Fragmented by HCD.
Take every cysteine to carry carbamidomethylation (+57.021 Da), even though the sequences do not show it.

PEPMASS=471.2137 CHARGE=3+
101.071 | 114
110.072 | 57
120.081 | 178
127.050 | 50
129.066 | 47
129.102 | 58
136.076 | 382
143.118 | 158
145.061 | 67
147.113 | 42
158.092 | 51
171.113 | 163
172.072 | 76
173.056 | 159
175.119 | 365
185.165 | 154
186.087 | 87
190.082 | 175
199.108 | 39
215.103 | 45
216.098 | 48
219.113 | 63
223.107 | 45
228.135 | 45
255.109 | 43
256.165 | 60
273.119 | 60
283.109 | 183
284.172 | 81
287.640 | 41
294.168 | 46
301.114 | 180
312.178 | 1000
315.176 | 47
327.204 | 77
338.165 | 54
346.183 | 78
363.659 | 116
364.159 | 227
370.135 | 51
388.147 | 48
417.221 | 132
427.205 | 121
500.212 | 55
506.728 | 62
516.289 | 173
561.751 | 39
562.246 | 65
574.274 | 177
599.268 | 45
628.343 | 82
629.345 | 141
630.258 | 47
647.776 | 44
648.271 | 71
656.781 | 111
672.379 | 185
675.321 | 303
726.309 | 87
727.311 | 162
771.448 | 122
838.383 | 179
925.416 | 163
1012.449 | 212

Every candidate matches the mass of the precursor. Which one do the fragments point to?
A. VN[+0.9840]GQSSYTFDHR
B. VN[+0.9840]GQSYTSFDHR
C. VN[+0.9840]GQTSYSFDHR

A fits best. b and y ions matched: 14 for A, 11 for B and 10 for C.

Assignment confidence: 99%
Fragment assignments:
ion	m/z
y2	312.18
Y immonium	136.08
y1	175.12
y5	675.32
y8	1012.45
internal N[+0.9840]GQ	301.11
y6	838.38
F immonium	120.08
y4	574.27
y7	925.42
internal N[+0.9840]G	173.06
y3	427.21
Q immonium	101.07
y11++	656.78
internal GQ	186.09
y11-NH3++	648.27
internal N[+0.9840]G-CO	145.06
y9-NH3++	562.25
y8++	506.73
internal GQS	273.12
H immonium	110.07
y5++	338.17
y1-NH3	158.09
internal QS	216.10
internal N[+0.9840]GQS	388.15
y2-H2O	294.17
b2	215.10
y10++	599.27
y11-H2O++	647.78
internal GQS-H2O	255.11
y4++	287.64
y9-H2O++	561.75